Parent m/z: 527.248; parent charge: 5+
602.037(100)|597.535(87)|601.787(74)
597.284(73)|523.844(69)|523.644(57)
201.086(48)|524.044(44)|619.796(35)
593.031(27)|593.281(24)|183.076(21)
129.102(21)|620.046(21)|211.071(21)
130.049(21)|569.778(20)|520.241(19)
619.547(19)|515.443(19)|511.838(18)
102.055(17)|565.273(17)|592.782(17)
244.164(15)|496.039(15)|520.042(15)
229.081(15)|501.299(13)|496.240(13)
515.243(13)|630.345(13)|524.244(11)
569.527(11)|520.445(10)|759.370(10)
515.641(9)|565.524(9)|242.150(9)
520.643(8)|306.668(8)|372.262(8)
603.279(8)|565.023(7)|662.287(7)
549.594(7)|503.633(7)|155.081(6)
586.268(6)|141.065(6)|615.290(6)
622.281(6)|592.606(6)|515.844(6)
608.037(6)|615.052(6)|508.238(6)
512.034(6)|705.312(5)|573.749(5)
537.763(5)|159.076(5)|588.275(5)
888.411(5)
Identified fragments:
ion	m/z
immonium E	102.055
y1-18	129.102
a1	130.049
a2	201.086
b2-18	211.071
b2	229.081
y4-18^2	242.150
y2	244.164
y5-18^2	306.668
y3	372.262
b12^3	496.240
y4	501.299
parent-18^5	523.644
parent-17^5	523.844
parent-17^5 M+1	524.044
parent-17^5 M+2	524.244
y13^3	549.594
y14^3	592.606
b10^2	615.290
y5	630.345
y14^2	888.411
What it could be: {"[Acetyl]-DAEENKKEDKEKEEEEEEKPK": "strong"}
PTMs: acetylation on the N-terminus; Calculated monoisotopic mass: 2631.2035 Da; Share of listed intensity explained: 35%; Backbone bonds with an ion: 9 of 20; Protein: Caldesmon (CALD1, Q05682); Protein's organism: Homo sapiens; Neutral mass: 2631.204 Da; Residues whose order the peaks leave open: D1-A2, E3-K7, D9-K10, E11-K12, P20-K21

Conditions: Source species: Homo sapiens. Proteins were proteolysed with trypsin. Ions fragmented via HCD.